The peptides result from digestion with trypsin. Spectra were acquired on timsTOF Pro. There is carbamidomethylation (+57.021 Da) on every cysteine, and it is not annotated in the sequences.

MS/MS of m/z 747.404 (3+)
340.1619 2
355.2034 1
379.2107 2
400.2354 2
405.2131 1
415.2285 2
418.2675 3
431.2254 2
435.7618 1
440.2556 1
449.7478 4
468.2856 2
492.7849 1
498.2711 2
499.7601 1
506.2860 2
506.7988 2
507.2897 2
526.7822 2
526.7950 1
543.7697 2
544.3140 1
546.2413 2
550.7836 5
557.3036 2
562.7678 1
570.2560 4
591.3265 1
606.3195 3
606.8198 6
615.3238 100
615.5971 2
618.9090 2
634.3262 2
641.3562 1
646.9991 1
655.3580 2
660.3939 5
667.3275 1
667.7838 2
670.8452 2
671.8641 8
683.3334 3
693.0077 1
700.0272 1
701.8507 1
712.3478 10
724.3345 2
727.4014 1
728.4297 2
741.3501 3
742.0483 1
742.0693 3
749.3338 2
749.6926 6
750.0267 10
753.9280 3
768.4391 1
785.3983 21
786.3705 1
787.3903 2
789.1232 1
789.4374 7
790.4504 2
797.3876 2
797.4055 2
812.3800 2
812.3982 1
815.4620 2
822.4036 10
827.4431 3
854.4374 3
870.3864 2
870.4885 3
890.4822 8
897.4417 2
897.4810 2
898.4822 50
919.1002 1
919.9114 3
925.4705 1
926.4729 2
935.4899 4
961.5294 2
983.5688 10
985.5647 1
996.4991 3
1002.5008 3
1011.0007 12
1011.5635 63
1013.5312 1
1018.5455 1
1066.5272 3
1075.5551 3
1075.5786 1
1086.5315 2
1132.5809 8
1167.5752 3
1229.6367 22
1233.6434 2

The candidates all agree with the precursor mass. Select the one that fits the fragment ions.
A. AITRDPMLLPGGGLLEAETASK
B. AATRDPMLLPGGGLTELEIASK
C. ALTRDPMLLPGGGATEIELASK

Option C. Totals of matched b and y ions: 14 for A, 5 for B and 17 for C.

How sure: confident
Peak identities: y13++ at 615.3238; b9 at 1011.5635; b8 at 898.4822; y13 at 1229.6367; b7 at 785.3983; a9 at 983.5688; y12 at 1132.5809; y8 at 890.4822; y14++ at 671.8641; y7 at 789.4374; y6 at 660.3939; b8++ at 449.7478; a8 at 870.4885; y11 at 1075.5551; y13-H2O++ at 606.3195; y4 at 418.2675; y9 at 961.5294; b9++ at 506.2860; internal PGGGA at 340.1619; b5 at 557.3036; y10 at 1018.5455